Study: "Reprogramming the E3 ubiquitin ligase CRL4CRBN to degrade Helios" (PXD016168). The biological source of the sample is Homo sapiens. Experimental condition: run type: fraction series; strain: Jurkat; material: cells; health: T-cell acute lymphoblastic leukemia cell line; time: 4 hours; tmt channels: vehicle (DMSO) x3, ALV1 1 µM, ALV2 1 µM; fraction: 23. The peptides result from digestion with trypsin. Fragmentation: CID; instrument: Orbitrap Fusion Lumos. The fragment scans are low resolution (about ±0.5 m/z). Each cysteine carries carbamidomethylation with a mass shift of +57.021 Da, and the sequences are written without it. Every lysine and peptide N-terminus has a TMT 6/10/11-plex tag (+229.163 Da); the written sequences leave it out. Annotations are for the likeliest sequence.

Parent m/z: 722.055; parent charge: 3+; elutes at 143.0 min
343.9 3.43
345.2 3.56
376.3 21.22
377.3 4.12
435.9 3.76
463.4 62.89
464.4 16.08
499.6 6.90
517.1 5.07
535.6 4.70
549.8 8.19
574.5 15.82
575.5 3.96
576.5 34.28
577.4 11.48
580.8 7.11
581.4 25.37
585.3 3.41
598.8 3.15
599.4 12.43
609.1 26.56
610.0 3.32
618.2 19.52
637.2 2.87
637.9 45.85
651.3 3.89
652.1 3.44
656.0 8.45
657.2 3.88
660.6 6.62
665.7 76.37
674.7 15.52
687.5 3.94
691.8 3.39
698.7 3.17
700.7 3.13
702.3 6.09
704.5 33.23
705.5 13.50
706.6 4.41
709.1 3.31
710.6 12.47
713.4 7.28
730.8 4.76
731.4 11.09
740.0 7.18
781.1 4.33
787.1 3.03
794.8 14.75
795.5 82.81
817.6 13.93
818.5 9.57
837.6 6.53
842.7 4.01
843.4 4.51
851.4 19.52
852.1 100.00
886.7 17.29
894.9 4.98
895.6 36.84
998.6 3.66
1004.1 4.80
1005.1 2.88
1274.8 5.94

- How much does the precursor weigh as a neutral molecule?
  2163.143 Da, i.e. (m/z − 1.00728) × 3.

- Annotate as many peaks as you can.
  463.4 y2; 576.5 y3; 704.5 y4; 609.1 b8-H2O++ or b8-NH3++; 376.3 y1; 618.2 b8++; 851.4 b12++; 464.4 y2 isotope; 574.5 b7++; 674.7 b9++; 794.8 b11++; 817.6 y5; 705.5 y4 isotope; 577.4 y3 isotope; 894.9 b13++; 730.8 b10++; 377.3 y1 isotope; 687.5 y4-NH3; 435.9 b5++; 345.2 b1

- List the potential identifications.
  DCHDIYNSLLQLSK - 0.99

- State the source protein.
  Phosphatidylinositol-3,5-bisphosphate 3-phosphatase MTMR6 (MTMR6, Q9Y217), residues 87 to 100.

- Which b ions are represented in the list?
  b1, b5, b7, b8, b9, b10, b11, b12 and b13.